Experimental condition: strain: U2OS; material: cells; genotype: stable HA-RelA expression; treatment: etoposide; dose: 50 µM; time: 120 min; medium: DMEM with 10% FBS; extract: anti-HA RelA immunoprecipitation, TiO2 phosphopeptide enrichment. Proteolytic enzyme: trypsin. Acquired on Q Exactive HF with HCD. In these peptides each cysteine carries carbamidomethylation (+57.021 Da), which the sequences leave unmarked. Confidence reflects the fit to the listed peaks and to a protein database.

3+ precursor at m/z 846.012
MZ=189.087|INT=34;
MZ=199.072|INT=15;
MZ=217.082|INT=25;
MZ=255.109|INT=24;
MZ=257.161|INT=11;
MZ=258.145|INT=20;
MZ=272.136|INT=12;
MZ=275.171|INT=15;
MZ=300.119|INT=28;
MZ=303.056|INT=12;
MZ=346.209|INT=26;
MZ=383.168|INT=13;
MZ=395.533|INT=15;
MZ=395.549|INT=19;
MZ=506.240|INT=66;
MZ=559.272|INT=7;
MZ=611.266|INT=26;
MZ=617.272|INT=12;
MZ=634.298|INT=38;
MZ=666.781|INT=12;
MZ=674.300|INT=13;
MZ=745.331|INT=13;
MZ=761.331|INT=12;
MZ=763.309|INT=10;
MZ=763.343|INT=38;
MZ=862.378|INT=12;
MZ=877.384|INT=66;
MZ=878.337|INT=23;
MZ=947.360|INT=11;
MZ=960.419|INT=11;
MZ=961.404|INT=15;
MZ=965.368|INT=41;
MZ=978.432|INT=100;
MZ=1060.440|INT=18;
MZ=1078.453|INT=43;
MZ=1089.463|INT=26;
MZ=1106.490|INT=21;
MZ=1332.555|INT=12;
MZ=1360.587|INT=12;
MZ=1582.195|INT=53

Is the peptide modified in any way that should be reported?
Yes. On the peptide: phosphorylation on S12.

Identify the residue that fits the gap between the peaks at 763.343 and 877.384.
The observed gap, 114.041, agrees with the residue mass of asparagine (N), 114.043.

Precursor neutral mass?
2535.014 Da, from (m/z − 1.00728) × 3.

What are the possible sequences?
DTTSDKDDSLGS(+79.97)QQTNEQCAQK
Chance of being right: 0.98

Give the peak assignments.
189.09 = a2, 199.07 = b2-H2O, 217.08 = b2, 257.16 = y2-H2O, 258.15 = y2-NH3, 275.17 = y2, 300.12 = b3-H2O, 346.21 = y3, 506.24 = y4, 617.27 = y5-NH3, 634.30 = y5, 666.78 = b13-H3PO4^2+, 745.33 = y6-H2O, 763.31 = b7, 763.34 = y6, 877.38 = y7, 878.34 = b8, 947.36 = b9-H2O, 960.42 = y8-H2O, 961.40 = y8-NH3, 965.37 = b9, 978.43 = y8, 1060.44 = b10-H2O, 1078.45 = b10, 1089.46 = y9-NH3, 1106.49 = y9, 1332.56 = b13-H3PO4, 1360.59 = y12-H3PO4

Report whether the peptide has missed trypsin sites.
1 (after K6).

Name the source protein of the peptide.
Nuclear autoantigen Sp-100 (SP100, P23497), residues 220 to 241.